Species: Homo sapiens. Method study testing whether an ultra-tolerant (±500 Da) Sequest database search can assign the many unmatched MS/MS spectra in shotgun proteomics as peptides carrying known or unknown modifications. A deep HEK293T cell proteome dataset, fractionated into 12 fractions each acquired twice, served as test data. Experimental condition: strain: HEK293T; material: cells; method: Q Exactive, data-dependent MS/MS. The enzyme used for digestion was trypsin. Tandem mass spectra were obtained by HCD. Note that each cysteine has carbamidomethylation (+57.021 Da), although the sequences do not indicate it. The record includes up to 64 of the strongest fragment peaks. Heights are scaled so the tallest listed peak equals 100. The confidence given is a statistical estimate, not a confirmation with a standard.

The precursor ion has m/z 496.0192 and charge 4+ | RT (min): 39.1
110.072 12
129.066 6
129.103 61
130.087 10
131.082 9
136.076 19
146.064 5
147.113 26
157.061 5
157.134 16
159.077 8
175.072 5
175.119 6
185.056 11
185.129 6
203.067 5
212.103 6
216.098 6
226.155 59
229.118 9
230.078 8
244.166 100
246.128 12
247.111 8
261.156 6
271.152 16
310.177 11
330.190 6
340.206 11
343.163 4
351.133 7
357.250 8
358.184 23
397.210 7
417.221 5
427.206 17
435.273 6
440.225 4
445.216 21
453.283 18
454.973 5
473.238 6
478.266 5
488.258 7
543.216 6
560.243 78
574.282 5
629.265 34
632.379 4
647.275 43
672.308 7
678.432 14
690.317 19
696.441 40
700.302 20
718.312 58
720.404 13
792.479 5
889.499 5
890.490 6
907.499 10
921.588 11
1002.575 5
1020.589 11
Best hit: RNSSDSAIDNPKPNKLPK
Confidence: firm
Elemental formula: C83H141N27O29
Intensity explained: 79%
Protein: Transcriptional regulator ATRX (ATRX, P46100)
Residues: 701-718
Measured neutral mass: 1980.048 Da
Peaks accounted for: 147.113 y1; 244.166 y2; 357.250 y3; 696.441 y6; 921.588 y8; 632.379 y11(2+); 271.152 b2; 358.184 b3; 445.216 b4; 560.243 b5; 647.275 b6; 718.312 b7; 129.103 y1-H2O; 130.087 y1-NH3; 226.155 y2-H2O; 427.206 b4-H2O; 543.216 b5-NH3; 629.265 b6-H2O; 700.302 b7-H2O; 330.190 a3; 417.221 a4; 690.317 a7; 131.082 int. SA-CO; 157.061 int. SS-H2O; 157.134 int. AI-CO; 159.077 int. SA; 175.072 int. SS; 185.056 int. SD-H2O; 185.129 int. AI; 203.067 int. SD; 212.103 int. NP; 229.118 int. ID; 230.078 int. DN; 343.163 int. IDN; 453.283 int. PNKL; 678.432 int. PKPNKL